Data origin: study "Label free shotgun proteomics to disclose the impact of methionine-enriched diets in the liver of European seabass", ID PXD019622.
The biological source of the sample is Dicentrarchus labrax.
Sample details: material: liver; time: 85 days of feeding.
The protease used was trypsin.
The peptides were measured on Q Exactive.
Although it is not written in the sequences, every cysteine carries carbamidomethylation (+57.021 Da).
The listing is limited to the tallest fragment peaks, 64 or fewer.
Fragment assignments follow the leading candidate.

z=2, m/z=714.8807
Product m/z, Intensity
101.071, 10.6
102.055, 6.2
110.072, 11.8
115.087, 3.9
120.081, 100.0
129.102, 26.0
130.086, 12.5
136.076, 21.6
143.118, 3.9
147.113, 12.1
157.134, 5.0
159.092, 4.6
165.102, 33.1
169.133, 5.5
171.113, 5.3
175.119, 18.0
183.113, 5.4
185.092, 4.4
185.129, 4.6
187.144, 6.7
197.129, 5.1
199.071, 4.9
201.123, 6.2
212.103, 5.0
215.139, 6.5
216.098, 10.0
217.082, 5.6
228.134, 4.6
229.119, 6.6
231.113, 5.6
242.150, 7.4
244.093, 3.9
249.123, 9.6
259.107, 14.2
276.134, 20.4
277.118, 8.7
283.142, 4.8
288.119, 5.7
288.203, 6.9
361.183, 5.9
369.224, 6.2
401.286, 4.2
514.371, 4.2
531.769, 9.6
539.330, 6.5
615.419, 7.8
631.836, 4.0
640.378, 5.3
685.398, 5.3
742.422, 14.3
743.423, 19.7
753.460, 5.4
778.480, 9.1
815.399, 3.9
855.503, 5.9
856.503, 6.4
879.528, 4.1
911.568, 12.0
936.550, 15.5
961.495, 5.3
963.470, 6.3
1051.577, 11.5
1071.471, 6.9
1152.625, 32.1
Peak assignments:
  101.071 imm(Q)
  102.055 imm(E)
  175.119 y1
  199.071 b2-NH3
  216.098 b2
  369.224 y3
  539.330 y5
  640.378 y6
  753.460 y7
  936.550 y9-NH3
ID: SQMESLITGLPPR
Certainty: good, 90%
Next best: none in contention
Mods: none; Mass error: +1.8 ppm; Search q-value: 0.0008; Source protein: Nucleolar protein 58 (nop58, A0A8C4H7H3); Protein's organism: Dicentrarchus labrax; Order not shown by the fragments: S1-Q2, M3-L6, G9-L10
Probably mixed in: FQTDGTYTLIIR (2+, m/z 714.38): b2 276.134, y2 288.203, y3 401.286, y4 514.371, y5 615.419, y6 778.480, y7 879.528, y9 1051.577, y10 1152.625